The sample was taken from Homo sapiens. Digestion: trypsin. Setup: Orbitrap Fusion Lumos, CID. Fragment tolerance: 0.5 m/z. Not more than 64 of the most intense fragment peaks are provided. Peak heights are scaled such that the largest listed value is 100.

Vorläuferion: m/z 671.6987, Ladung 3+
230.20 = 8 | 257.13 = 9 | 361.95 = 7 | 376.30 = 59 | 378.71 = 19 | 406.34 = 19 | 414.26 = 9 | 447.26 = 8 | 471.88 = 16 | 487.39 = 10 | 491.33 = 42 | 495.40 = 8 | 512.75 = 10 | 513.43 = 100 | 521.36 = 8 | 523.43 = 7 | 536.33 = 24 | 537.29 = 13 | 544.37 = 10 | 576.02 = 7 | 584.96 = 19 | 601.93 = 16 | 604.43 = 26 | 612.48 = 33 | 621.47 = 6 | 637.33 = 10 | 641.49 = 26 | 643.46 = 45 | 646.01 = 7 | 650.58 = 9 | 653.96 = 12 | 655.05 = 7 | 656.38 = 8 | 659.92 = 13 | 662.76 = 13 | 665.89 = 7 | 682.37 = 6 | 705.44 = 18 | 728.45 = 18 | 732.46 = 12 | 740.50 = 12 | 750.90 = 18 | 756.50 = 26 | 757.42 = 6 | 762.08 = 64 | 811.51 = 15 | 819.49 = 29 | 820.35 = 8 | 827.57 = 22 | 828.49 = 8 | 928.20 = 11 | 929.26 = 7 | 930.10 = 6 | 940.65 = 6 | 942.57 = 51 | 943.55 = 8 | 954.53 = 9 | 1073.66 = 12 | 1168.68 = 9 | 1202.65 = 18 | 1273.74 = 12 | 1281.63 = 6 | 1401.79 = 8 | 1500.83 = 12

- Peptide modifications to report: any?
  Yes: a TMT 6/10/11-plex tag on the N-terminus and a TMT 6/10/11-plex tag on K14.

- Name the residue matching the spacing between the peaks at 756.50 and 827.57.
  For a gap of 71.07, the match is alanine (A), with residue mass 71.04.

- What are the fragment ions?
  y2^2	257.13
y1	376.30
y5^2	406.34
b7^2	471.88
y2-H2O	495.40
y2	513.43
y7^2	536.33
b3	544.37
y8-H2O^2	584.96
b9^2	601.93
y3	612.48
b10^2	637.33
b4	643.46
parent-H2O^3	665.89
y4	740.50
b12^2	750.90
b5	756.50
b5+i	757.42
y5	811.51
b13^2	819.49
b6	827.57
b6+i	828.49
y6	940.65
b7	942.57
b7+i	943.55
b8	1073.66
y8-H2O	1168.68
b9	1202.65
b10	1273.74
b11	1401.79
b12	1500.83

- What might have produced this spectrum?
  (tmt)-DAQVIADMEAQVHK(tmt)
ID confidence: near certain

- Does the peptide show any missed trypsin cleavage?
  Zero missed sites.

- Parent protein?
  Centrosomal protein of 112 kDa (CEP112, Q8N8E3), residues 719 to 732.